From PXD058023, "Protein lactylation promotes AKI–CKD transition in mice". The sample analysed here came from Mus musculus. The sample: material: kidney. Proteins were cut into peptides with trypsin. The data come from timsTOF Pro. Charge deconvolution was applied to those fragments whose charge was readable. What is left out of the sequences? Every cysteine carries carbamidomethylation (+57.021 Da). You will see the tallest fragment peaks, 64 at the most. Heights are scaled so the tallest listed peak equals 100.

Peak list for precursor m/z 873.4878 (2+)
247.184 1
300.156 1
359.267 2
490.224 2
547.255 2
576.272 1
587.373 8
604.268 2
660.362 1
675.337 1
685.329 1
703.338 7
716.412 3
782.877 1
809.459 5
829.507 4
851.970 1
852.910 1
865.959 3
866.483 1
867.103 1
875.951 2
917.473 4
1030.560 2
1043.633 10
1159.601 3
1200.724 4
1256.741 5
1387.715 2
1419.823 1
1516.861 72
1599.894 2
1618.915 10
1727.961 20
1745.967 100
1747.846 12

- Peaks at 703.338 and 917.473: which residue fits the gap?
  Observed 214.135, residue mass 214.132, matched to lysine (K) with hydroxyisobutyrylation.

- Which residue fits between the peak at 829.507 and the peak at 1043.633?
  The gap equals 214.126 and corresponds to lysine (K) with hydroxyisobutyrylation, which has a residue mass of 214.132.

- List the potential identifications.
  #1 GATPYGGVK[+86.0368]LEDLIVK	90%

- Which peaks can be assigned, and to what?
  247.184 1 unknown
300.156 1 unknown
359.267 2 y3
490.224 2 b5
547.255 2 b6
576.272 1 unknown
587.373 8 y5
604.268 2 b7
660.362 1 unknown
675.337 1 unknown
685.329 1 b8-H2O
703.338 7 b8
716.412 3 y6
782.877 1 unknown
809.459 5 y14++
829.507 4 y7
851.970 1 unknown
852.910 1 unknown
865.959 3 unknown
866.483 1 unknown
867.103 1 unknown
875.951 2 unknown
917.473 4 b9
1030.560 2 b10
1043.633 10 y8
1159.601 3 b11
1200.724 4 unknown
1256.741 5 y11
1387.715 2 b13
1419.823 1 y12
1516.861 72 y13
1599.894 2 b15
1618.915 10 unknown
1727.961 20 unknown
1745.967 100 precursor
1747.846 12 unknown

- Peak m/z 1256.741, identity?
  What appears at m/z 1256.741 is y11, namely the last 11 residues (GGVKLEDLIVK), charge 1+.

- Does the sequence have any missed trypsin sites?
  None present.

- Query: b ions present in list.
  b5, b6, b7, b8, b9, b10, b11, b13 and b15.

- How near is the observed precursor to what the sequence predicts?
  Using the theoretical m/z of 873.4878, one obtains an error of 0.0 ppm.